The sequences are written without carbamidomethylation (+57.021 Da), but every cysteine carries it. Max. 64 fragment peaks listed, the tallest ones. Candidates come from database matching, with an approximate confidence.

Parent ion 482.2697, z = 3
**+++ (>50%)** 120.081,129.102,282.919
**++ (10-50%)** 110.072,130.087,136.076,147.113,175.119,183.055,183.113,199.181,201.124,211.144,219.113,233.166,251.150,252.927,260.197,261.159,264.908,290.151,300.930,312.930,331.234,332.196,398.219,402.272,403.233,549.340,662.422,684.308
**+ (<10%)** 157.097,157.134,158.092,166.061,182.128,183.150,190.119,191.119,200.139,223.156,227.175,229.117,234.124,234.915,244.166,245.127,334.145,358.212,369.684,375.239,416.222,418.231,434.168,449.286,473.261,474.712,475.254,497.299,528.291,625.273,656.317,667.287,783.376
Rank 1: LHFDNGVLFAALK
Certainty: confident, 99%
Modifications: none; Formula: C69H105N17O17; Theoretical neutral mass: 1443.7874 Da; Share of listed intensity explained: 66%; Cleavages seen: 9 of 12; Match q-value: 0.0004; Measured neutral mass: 1443.787 Da; Order not fixed by the main ion series: L1-H2, D4-G6
Fragment assignments:
mz,ion
147.113,y1
260.197,y2
331.234,y3
402.272,y4
549.340,y5
662.422,y6
251.150,b2
398.219,b3
684.308,b6
783.376,b7
129.102,y1-H2O
130.087,y1-NH3
667.287,b6-NH3
334.145,b6-NH3(2+)
223.156,a2
656.317,a6
157.097,int(GV)
191.119,int(FA-CO)
219.113,int(FA)
233.166,int(LF-CO)
261.159,int(LF)
290.151,int(FAA)
332.196,int(LFA)
403.233,int(LFAA)
434.168,int(FDNG)
110.072,H immonium
120.081,F immonium

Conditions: Species listed for the study: Spodoptera frugiperda and Trichoplusia ni. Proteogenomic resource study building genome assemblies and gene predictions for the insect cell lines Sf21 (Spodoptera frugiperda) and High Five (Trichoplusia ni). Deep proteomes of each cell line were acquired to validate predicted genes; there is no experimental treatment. The digest was prepared with trypsin. Where isotope peaks gave a fragment's charge, it was converted to its singly charged m/z.